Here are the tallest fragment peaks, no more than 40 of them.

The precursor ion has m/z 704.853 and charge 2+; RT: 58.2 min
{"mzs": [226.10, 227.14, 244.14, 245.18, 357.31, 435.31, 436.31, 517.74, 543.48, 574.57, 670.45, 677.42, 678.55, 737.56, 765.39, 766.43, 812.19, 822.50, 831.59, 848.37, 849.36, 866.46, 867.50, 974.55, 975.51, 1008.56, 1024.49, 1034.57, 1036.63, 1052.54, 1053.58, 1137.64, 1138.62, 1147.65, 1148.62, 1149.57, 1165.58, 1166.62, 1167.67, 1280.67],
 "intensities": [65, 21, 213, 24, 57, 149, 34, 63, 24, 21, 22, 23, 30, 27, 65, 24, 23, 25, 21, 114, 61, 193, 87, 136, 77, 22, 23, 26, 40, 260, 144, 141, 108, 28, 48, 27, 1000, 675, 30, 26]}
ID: RYDGSWTWLPK
Assignment confidence: 99%
Alternative assignments: none
Mods: none
Calculated monoisotopic mass: 1407.6935 Da
Matched intensity: 86%
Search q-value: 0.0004
Precursor neutral mass: 1407.691 Da
Stretches of unproven order: R1-D3, G4-W6, P10-K11
Assigned peaks: {"y2-H2O+": 226.10, "y2+": 244.14, "y3+": 357.31, "b3+": 435.31, "b3+ iso1": 436.31, "y4+": 543.48, "b6+": 765.39, "b6+ iso1": 766.43, "b7-H2O+": 848.37, "b7+": 866.46, "b7+ iso1": 867.50, "y8+": 974.55, "y8+ iso1": 975.51, "a8+": 1024.49, "b8-H2O+": 1034.57, "b8+": 1052.54, "b8+ iso1": 1053.58, "a9+": 1137.64, "b9-H2O+": 1147.65, "b9-NH3+": 1148.62, "b9-NH3+ iso1": 1149.57, "b9+": 1165.58, "b9+ iso1": 1166.62}

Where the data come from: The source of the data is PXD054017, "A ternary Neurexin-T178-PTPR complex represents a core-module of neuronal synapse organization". Organisms in this study: Mus musculus and Rattus norvegicus. Recorded for this sample: material: brain membrane fraction; treatment: affinity purification with anti-NXPH3; method: Orbitrap Elite, CID top10. Enzyme used for proteolysis: trypsin. How were the ions fragmented? By CID. Fragment masses are of low resolution, good to about 0.5 m/z.